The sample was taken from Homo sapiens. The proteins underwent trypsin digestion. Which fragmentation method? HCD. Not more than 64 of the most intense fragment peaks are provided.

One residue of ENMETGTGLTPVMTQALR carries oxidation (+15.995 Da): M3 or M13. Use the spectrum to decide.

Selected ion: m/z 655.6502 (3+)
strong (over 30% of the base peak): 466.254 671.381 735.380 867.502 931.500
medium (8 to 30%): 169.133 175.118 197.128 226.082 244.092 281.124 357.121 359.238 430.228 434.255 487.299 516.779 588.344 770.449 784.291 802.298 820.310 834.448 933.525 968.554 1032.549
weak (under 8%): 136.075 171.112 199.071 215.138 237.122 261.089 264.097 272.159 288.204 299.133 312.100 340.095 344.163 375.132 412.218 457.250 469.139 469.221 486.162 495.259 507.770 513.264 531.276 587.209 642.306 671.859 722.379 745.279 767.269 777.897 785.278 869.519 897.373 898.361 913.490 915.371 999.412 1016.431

Placement on M13 fits y8(2+) at 466.254, y6 at 735.380 and y8 at 931.500; placement on M3 does not. Answer: M13 (ENMETGTGLTPVM(ox)TQALR).

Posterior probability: 99%
Assignments:
- internal-PV-CO, 169.133
- internal-GL, 171.112
- y1, 175.118
- internal-PV, 197.128
- internal-LT, 215.138
- b2-H2O, 226.082
- b2, 244.092
- internal-ME, 261.089
- internal-TGL, 272.159
- y2, 288.204
- internal-PVM(ox), 344.163
- b3-H2O, 357.121
- y3, 359.238
- b3, 375.132
- y8-CH4SO(2+), 434.255
- y8-H2O(2+), 457.250
- y8(2+), 466.254
- b4-H2O, 486.162
- y4, 487.299
- y9-H2O(2+), 507.770
- y9(2+), 516.779
- b5-H2O, 587.209
- y5, 588.344
- y6-CH4SO, 671.381
- y13-H2O(2+), 671.859
- y14-H2O(2+), 722.379
- y6, 735.380
- b7-H2O, 745.279
- y7-CH4SO, 770.449
- b8-H2O, 802.298
- b8, 820.310
- y7, 834.448
- y8-CH4SO, 867.502
- y8-H2O, 913.490
- y8, 931.500
- y9-CH4SO, 968.554
- b10-H2O, 1016.431
- y9, 1032.549